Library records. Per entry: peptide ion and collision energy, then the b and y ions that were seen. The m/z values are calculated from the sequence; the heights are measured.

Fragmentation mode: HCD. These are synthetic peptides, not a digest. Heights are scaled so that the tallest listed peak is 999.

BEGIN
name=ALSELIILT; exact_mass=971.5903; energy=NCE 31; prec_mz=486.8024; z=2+
M/Z Int. annotation
120.066 999 y1
185.128 356 b2
233.150 388 y2
401.203 307 b4
514.287 865 b5
627.371 848 b6
END

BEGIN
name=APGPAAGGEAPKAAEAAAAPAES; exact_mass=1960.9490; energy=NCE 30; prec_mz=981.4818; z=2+
M/Z Int. annotation
106.050 3 y1
169.097 248 b2
226.119 26 b3
235.092 86 y2
306.130 51 y3
323.171 72 b4
394.208 107 b5
403.182 999 y4
465.246 92 b6
474.219 176 y5
502.762 4 b12^2
522.267 21 b7
538.280 21 b13^2
545.257 12 y6
573.799 21 b14^2
579.289 13 b8
592.301 2 y13^2
616.294 9 y7
638.320 24 b15^2
673.839 41 b16^2
708.331 91 b9
709.357 81 b17^2
744.876 78 b18^2
779.368 163 b10
780.394 117 b19^2
784.881 2 y18^2
828.921 14 b20^2
864.439 11 b21^2
876.421 8 b11
897.437 3 y21^2
928.961 12 b22^2
945.963 4 y22^2
1004.516 18 b12
1075.553 28 b13
1146.590 23 b14
1183.595 9 y13
1254.632 4 y14
1275.633 16 b15
1346.670 17 b16
1417.707 21 b17
1440.697 3 y16
1488.744 35 b18
1497.718 8 y17
1559.781 65 b19
1568.755 3 y18
END

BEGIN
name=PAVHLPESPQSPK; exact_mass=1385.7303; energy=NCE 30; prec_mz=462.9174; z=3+
M/Z Int. annotation
147.113 368 y1
169.097 202 b2
244.166 329 y2
259.658 106 b5^2
268.166 127 b3
278.658 115 y5^2
331.198 130 y3
372.706 127 b7^2
405.224 981 b4
435.222 999 y8^2
518.309 494 b5
556.309 476 y5
643.341 485 y6
645.346 175 y12^2
772.384 251 y7
831.436 99 b8
869.436 687 y8
END

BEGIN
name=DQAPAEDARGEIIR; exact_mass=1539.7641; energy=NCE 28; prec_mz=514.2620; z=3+
M/Z Int. annotation
175.119 13 y1
244.093 284 b2
288.203 1 y2
315.130 73 b3
372.230 1 y6^2
401.287 6 y3
407.748 92 y7^2
465.262 19 y8^2
529.783 17 y9^2
565.302 44 y10^2
587.351 4 y5
613.828 999 y11^2
649.347 585 y12^2
713.376 3 y13^2
814.489 2 y7
END

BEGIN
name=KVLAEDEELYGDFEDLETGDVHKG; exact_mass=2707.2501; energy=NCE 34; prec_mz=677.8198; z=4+
M/Z Int. annotation
204.134 402 y2
228.171 125 b2
341.193 642 y3
341.255 195 b3
412.292 148 b4
440.262 347 y4
541.334 243 b5
555.289 225 y5
612.310 415 y6
656.361 345 b6
673.815 152 y12^2
713.358 723 y7
759.839 313 y14^2
785.404 366 b7
841.371 363 y15^2
842.400 551 y8
914.447 999 b8
955.484 349 y9
1027.531 531 b9
1070.511 367 y10
1199.554 148 y11
END

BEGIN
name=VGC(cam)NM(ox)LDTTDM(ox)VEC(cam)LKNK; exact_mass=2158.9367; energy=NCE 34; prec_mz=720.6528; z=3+
M/Z Int. annotation
147.113 877 y1
157.097 305 b2
261.156 999 y2
317.128 302 b3
389.251 596 y3
502.335 199 y4
519.260 181 y8^2
627.297 169 y10^2
662.365 478 y5
677.821 233 y11^2
735.334 258 y12^2
791.408 686 y6
791.876 199 y13^2
890.476 393 y7
1037.512 201 y8
1152.539 172 y9
1469.661 171 y12
END

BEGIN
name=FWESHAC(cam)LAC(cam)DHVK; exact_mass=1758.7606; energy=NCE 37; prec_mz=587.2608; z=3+
M/Z Int. annotation
147.113 911 y1
246.181 296 y2
334.155 181 b2
383.240 741 y3
498.267 223 y4
658.298 312 y5
729.335 507 y6
842.419 579 y7
1002.450 651 y8
1073.487 999 y9
END

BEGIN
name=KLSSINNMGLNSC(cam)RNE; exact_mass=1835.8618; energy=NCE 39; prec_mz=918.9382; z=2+
M/Z Int. annotation
148.060 32 y1
242.186 356 b2
262.103 82 y2
329.218 204 b3
416.250 109 b4
418.204 180 y3
529.334 85 b5
578.235 240 y4
643.377 67 b6
665.267 382 y5
779.310 452 y6
892.394 200 y7
949.416 999 y8
1080.456 483 y9
1194.499 345 y10
1308.542 482 y11
1421.626 86 y12
1508.658 63 y13
1595.690 37 y14
END

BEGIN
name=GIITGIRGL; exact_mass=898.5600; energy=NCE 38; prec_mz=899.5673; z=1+
M/Z Int. annotation
171.113 999 b2
284.197 706 b3
345.224 454 y3
385.245 369 b4
442.266 783 b5
458.309 119 y4
515.330 367 y5
555.350 230 b6
616.378 287 y6
711.451 579 b7
729.462 122 y7
768.473 153 b8
END

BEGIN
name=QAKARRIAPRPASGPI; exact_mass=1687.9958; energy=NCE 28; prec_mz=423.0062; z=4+
M/Z Int. annotation
132.102 1 y1
229.155 15 y2
286.176 1 y3
356.222 2 b6^2
383.576 3 b10^3
439.606 2 b12^3
448.283 1 b8^2
468.616 13 b13^3
487.623 999 b14^3
497.307 2 y14^3
519.974 30 b15^3
520.986 10 y15^3
730.931 2 b14^2
END